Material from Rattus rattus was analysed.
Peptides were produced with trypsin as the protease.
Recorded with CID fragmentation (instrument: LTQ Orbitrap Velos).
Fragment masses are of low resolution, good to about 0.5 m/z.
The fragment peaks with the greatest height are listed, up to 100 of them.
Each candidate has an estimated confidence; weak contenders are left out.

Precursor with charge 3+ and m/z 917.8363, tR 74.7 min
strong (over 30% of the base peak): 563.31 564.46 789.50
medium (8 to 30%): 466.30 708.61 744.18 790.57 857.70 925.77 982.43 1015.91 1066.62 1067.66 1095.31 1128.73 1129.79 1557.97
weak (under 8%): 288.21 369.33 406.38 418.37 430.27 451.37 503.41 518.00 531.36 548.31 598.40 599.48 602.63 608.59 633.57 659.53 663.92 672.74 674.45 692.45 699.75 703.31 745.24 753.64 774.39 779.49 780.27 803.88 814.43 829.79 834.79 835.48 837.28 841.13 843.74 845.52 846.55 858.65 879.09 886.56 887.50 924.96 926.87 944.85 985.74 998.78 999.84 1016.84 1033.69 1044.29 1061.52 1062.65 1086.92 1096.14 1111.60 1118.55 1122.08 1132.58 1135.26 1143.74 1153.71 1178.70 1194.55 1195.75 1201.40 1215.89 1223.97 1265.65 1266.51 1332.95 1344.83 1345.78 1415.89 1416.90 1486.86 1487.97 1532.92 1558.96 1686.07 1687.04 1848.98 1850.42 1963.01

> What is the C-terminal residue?
The residue is arginine (R).

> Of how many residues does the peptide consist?
Its length is 24 residues.

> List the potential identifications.
(itraq8)-ILGGVISAISEAAAQYNPEPPPPR [0.99]

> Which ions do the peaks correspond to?
m/z 369.33: y_3
m/z 418.37: b_1
m/z 466.30: y_4
m/z 503.41: a_2
m/z 531.36: b_2
m/z 563.31: y_5
m/z 564.46: y_5 isotope
m/z 674.45: y_6-H2O
m/z 692.45: y_6
m/z 708.61: b_12++
m/z 744.18: b_13++
m/z 779.49: b_14++
m/z 789.50: y_7
m/z 790.57: y_7 isotope
m/z 857.70: b_6
m/z 858.65: b_6 isotope
m/z 982.43: b_17++
m/z 1066.62: y_9
m/z 1067.66: y_9 isotope
m/z 1095.31: b_19++
m/z 1128.73: b_9
m/z 1129.79: b_9 isotope
m/z 1143.74: b_20++
m/z 1194.55: y_10
m/z 1215.89: b_10
m/z 1265.65: y_11
m/z 1266.51: y_11 isotope
m/z 1344.83: b_11
m/z 1345.78: b_11 isotope
m/z 1415.89: b_12
m/z 1486.86: b_13
m/z 1487.97: b_13 isotope
m/z 1557.97: b_14
m/z 1558.96: b_14 isotope
m/z 1686.07: b_15
m/z 1687.04: b_15 isotope
m/z 1848.98: b_16
m/z 1963.01: b_17

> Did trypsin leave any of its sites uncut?
No missed cleavages.

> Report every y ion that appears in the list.
y3, y4, y5, y6, y7, y9, y10 and y11.